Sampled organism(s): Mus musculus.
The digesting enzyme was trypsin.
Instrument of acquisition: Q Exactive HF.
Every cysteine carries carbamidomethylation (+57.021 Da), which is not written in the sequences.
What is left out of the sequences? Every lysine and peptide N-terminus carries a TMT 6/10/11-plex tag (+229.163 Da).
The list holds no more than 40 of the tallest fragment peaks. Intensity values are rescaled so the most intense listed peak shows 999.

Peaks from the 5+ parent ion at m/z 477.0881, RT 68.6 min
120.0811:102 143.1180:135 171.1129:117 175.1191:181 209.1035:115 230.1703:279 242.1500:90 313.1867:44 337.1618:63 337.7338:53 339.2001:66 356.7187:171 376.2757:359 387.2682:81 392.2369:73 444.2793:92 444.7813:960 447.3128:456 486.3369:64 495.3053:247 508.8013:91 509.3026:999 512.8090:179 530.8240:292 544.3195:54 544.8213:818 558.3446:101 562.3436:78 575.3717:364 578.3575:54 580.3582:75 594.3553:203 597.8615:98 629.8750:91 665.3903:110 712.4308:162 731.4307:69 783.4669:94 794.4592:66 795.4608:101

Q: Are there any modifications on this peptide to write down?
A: No, none.

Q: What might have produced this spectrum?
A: SKVDEAVAVLQAHQAK
How sure: almost certain

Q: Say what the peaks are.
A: 509.30 is b5++; 444.78 is b4++; 544.82 is b6++; 447.31 is y2; 575.37 is y3; 376.28 is y1; 230.17 is cleaved tag; 594.36 is b7++; 512.81 is y7++; 356.72 is y4++; 712.43 is y4; 143.12 is internal AV-CO; 171.11 is internal AV; 209.10 is internal AH; 558.34 is y3-NH3; 597.86 is y9++; 783.47 is y5; 629.88 is b8++; 242.15 is internal LQ; 387.27 is b3++; 562.34 is y8++; 392.24 is y5++; 337.16 is internal QAH; 337.73 is b2++; 313.19 is internal LQA

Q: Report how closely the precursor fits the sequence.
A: The computed m/z is 477.0882; the error is therefore -0.2 ppm.

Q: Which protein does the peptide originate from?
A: Polyadenylate-binding protein 1 (Pabpc1, P29341), residues 605 to 620.

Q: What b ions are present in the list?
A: b2, b3, b4, b5, b6, b7 and b8.